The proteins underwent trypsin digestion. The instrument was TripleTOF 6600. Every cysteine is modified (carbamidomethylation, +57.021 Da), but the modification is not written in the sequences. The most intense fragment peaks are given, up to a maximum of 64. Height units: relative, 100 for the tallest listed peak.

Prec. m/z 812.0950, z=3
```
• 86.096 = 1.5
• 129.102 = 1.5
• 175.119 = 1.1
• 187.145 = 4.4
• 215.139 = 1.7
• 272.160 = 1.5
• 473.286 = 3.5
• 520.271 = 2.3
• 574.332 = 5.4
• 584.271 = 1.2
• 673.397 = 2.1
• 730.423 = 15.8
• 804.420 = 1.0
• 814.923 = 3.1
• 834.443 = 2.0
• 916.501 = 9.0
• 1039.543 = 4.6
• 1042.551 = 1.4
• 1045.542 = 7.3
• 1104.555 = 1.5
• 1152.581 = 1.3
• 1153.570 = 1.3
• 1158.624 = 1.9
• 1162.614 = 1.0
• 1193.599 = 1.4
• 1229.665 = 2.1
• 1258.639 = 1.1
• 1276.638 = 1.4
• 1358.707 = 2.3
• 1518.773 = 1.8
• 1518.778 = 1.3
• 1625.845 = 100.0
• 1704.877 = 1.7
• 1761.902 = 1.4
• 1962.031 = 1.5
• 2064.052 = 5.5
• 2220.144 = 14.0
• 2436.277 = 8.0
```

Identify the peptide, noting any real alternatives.
TIGVAQYNTKEALEWGVTGAGLR - confident

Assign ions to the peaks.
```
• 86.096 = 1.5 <immonium L/I>
• 129.102 = 1.5 <?>
• 175.119 = 1.1 <y1>
• 187.145 = 4.4 <a2>
• 215.139 = 1.7 <b2>
• 272.160 = 1.5 <b3>
• 473.286 = 3.5 <y5>
• 520.271 = 2.3 <?>
• 574.332 = 5.4 <y6>
• 584.271 = 1.2 <?>
• 673.397 = 2.1 <y7>
• 730.423 = 15.8 <y8>
• 804.420 = 1.0 <?>
• 814.923 = 3.1 <?>
• 834.443 = 2.0 <?>
• 916.501 = 9.0 <y9>
• 1039.543 = 4.6 <?>
• 1042.551 = 1.4 <?>
• 1045.542 = 7.3 <y10>
• 1104.555 = 1.5 <?>
• 1152.581 = 1.3 <?>
• 1153.570 = 1.3 <?>
• 1158.624 = 1.9 <y11>
• 1162.614 = 1.0 <?>
• 1193.599 = 1.4 <?>
• 1229.665 = 2.1 <y12>
• 1258.639 = 1.1 <b12-18>
• 1276.638 = 1.4 <b12>
• 1358.707 = 2.3 <y13>
• 1518.773 = 1.8 <?>
• 1518.778 = 1.3 <b14>
• 1625.845 = 100.0 <?>
• 1704.877 = 1.7 <b15>
• 1761.902 = 1.4 <b16>
• 1962.031 = 1.5 <?>
• 2064.052 = 5.5 <y19>
• 2220.144 = 14.0 <y21>
• 2436.277 = 8.0 <?>
```

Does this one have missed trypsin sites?
1, located after K10.

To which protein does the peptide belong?
NADH-quinone oxidoreductase subunit C/D (nuoC, Q3KA61), residues 403 to 425.